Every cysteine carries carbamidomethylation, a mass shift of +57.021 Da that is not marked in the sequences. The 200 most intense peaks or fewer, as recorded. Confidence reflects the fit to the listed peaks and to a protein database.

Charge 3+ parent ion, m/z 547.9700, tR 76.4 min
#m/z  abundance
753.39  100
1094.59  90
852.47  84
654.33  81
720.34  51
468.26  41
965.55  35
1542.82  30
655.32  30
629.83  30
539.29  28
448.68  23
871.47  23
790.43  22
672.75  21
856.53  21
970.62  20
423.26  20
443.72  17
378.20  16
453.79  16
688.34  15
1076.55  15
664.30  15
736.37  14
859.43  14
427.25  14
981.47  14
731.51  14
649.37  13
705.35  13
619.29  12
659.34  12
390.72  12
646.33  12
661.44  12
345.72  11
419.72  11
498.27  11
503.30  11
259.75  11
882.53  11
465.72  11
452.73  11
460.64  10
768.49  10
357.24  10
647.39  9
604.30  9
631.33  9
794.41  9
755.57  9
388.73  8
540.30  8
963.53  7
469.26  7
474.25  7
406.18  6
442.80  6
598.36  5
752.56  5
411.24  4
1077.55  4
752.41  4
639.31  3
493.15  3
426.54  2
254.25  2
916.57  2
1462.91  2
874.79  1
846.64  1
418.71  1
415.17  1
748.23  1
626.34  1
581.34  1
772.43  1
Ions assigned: y(4) (468.26) | y(6) +DA (654.33) | y(7) +V (753.39) | y(8) +V (852.47) | y(9) +L (965.55) | y(10) +E (1094.59) | y(14) (1542.82) | b(7) (790.43) | y(7)-NH3 (736.37) | b(6)-H2O (659.34)
Rank 1: VATLYELVVDAGVHR
ID confidence: 0.99
Alternative assignments: none in contention
Modified residues: none; Molecular formula: C74H120N20O22; Explained intensity: 40%; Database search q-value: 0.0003; Observed mass: 1640.888 Da

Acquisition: Proteins were cut into peptides with trypsin. Instrument: timsTOF Pro.